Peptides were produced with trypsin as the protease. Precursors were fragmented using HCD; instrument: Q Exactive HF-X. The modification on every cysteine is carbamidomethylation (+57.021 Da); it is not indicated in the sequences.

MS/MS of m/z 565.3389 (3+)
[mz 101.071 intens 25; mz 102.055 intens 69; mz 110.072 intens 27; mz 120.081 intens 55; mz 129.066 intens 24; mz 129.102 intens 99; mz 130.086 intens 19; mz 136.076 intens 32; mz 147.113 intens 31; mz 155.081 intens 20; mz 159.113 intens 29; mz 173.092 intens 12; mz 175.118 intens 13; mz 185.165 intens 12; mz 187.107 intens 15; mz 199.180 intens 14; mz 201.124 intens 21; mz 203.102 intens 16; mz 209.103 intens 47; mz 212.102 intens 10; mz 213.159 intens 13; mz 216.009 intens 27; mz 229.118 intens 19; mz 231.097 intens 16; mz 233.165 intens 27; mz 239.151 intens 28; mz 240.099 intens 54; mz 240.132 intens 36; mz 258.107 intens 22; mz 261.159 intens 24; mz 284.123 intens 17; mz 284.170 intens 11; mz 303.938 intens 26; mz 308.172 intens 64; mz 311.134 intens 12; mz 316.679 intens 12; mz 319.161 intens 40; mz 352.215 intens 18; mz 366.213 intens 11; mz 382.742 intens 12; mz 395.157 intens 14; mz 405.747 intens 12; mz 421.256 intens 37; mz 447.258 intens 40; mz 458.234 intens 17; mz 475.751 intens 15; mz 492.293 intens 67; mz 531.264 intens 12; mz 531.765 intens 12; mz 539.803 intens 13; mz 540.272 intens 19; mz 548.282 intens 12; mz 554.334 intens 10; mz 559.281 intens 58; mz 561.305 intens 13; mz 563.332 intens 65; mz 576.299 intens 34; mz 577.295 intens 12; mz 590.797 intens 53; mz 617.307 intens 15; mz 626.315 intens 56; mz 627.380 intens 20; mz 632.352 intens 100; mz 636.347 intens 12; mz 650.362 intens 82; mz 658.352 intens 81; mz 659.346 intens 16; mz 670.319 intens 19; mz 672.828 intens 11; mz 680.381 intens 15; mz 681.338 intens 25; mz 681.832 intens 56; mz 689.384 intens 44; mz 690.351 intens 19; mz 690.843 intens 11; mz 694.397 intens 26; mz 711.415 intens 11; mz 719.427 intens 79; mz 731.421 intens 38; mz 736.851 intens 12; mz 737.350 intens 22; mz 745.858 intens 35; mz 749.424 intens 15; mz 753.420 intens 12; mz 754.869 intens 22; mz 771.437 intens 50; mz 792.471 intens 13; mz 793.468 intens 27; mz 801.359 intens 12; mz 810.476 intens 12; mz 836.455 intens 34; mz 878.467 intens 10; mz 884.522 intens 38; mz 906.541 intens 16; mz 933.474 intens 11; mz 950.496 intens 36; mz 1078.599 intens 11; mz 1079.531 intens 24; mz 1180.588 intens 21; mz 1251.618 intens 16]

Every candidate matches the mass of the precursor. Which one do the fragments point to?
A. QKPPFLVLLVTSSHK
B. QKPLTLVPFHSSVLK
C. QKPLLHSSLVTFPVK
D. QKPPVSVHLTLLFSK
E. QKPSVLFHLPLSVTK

QKPPFLVLLVTSSHK (A). Ion matches (b and y): 12 for A, 2 for B, 2 for C, 2 for D and 3 for E.

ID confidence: almost certain, 99%
Matched peaks: 101.071: a_1+, 110.072: imm. H, 120.081: b_2-H2O++, 129.102: y_1-H2O+, 130.086: y_1-NH3+, 147.113: y_1+, 239.151: b_2-H2O+, 240.132: b_2-NH3+, 284.170: y_2+, 405.747: b_7++, 458.234: y_4+, 492.293: y_9++, 554.334: internal PPFLV, 559.281: y_5+, 658.352: y_6+, 694.397: b_6-NH3+, 711.415: b_6+, 719.427: y_13++, 753.420: y_7-H2O+, 771.437: y_7+, 792.471: b_7-H2O+, 793.468: b_7-NH3+, 810.476: b_7+, 884.522: y_8+, 906.541: b_8-NH3+
Probable co-eluting peptide: AHVLAASVEQATENFLEKGDK (4+, m/z 565.04): 209.103: b_2+, 308.172: b_3+, 319.161: y_3+, 421.256: b_4+, 447.258: y_4+, 563.332: b_6+, 576.299: y_5+, 650.362: b_7+, 689.384: y_6+, 749.424: b_8+, 836.455: y_7+, 878.467: b_9+, 950.496: y_8+, 1079.531: y_9+, 1180.588: y_10+, 1251.618: y_11+